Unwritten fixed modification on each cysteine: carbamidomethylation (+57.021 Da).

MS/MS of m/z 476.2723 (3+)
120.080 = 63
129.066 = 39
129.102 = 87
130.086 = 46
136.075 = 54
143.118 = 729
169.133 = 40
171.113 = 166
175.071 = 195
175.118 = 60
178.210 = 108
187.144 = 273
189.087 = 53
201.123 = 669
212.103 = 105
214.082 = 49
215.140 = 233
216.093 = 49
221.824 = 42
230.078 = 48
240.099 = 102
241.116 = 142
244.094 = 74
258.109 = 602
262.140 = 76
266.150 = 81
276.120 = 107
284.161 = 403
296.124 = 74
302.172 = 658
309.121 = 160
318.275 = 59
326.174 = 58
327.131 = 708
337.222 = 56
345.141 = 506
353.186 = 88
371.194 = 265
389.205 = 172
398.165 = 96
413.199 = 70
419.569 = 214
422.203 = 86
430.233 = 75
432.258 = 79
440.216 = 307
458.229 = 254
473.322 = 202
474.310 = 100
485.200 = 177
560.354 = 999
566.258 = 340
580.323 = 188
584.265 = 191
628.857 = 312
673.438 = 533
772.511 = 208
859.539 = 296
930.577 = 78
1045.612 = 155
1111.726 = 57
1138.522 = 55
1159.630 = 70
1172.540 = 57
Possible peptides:
  GLPNDASVISGLRK | 0.99
Mods: none; Elemental formula: C61H107N19O20; Precursor error: +0.8 ppm; Backbone bonds with an ion: 9 of 13; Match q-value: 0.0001; Taxon: Trichoplusia ni
Marked peaks: y1-H2O (129.102), y1-NH3 (130.086), a2 (143.118), b2 (171.113), int PND (327.131), y6++ (337.222), y12+++ (419.569), int LPND (440.216), y4 (473.322), int PNDAS (485.200), y5 (560.354), y11++ (580.323), y12++ (628.857), y6 (673.438), y7 (772.511), y8 (859.539), y9 (930.577), y10 (1045.612), y11 (1159.630)

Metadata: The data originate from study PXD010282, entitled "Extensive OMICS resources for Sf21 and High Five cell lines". The study's record names Spodoptera frugiperda and Trichoplusia ni. Sample conditions: strain: High Five; material: cells; extract: tryptic peptides, high pH reversed-phase prefractionated; method: MaxQuant Andromeda peak list, HCD FTMS. Peptides were produced with trypsin as the protease. Where isotope peaks gave a fragment's charge, it was converted to its singly charged m/z.